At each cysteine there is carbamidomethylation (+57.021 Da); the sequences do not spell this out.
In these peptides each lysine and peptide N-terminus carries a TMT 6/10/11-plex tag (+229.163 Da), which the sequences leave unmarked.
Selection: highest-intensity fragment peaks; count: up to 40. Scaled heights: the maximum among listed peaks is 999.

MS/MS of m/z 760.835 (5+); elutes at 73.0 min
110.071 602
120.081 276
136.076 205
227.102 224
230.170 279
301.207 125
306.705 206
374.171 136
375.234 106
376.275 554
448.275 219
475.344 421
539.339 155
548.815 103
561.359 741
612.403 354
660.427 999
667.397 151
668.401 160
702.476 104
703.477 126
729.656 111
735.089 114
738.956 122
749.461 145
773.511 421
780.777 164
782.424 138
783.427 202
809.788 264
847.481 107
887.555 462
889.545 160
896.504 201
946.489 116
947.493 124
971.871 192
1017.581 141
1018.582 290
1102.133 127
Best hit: AFIVLNPEFLSHDQEQLIKELQHHVK (confidence 0.99)
Chemical formula: C167[13C]12H282N41[15N]3O46; Calculated mass: 3799.1394 Da; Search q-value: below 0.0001; Species: Mus musculus; Precursor neutral mass: 3799.139 Da
Peak labels: [(110.071, "Imm-H"), (120.081, "Imm-F"), (227.102, "PE internal"), (230.170, "cleaved tag"), (301.207, "b1"), (306.705, "y3++"), (374.171, "PEF internal"), (375.234, "y4++"), (376.275, "y1"), (448.275, "b2"), (475.344, "y2"), (561.359, "b3"), (612.403, "y3"), (660.427, "b4"), (735.089, "y14+++"), (738.956, "y8++"), (749.461, "y4"), (773.511, "b5"), (780.777, "y15+++"), (809.788, "y16+++"), (847.481, "y17+++"), (887.555, "b6"), (896.504, "y18+++"), (971.871, "y20+++"), (1102.133, "y14++")]

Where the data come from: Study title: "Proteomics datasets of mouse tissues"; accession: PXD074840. Sample species: Mus musculus. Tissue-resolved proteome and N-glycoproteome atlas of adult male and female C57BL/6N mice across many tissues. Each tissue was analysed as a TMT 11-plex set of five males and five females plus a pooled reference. Recorded for this sample: strain: C57BL/6N; sex: male and female mixed in TMT set. The digest was prepared with trypsin. Instrument used: Orbitrap Exploris 240. Fragmentation used: HCD.